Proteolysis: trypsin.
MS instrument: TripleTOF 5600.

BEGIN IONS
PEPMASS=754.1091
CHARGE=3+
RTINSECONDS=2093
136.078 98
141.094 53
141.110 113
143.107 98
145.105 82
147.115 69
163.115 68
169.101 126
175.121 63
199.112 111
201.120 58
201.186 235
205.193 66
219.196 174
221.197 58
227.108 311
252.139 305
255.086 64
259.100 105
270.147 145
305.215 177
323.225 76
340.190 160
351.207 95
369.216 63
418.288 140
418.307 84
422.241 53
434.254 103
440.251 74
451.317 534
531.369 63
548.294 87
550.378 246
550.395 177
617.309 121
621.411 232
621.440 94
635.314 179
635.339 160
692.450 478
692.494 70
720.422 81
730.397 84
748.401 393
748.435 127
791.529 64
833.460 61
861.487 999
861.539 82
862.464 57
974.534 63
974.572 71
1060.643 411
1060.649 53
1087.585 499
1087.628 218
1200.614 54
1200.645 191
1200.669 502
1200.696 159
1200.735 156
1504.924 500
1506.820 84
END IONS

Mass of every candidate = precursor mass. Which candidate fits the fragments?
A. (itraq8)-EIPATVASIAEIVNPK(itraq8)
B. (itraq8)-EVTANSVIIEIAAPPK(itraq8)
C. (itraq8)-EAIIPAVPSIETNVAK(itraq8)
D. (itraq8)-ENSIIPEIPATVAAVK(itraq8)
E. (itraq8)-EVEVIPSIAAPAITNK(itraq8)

The answer is D. Ion matches (b and y): 2 for A, 2 for B, 3 for C, 13 for D and 2 for E.

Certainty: secure
Peak labels: 451.32 y1, 550.40 y2, 621.41 y3, 692.45 y4, 791.53 y5, 1060.65 y8, 434.25 b1, 548.29 b2, 635.34 b3, 748.40 b4, 861.49 b5, 1087.59 b7, 1200.67 b8, 617.31 b3-H2O, 730.40 b4-H2O, 748.44 p-NH3(3+), 201.12 internal SI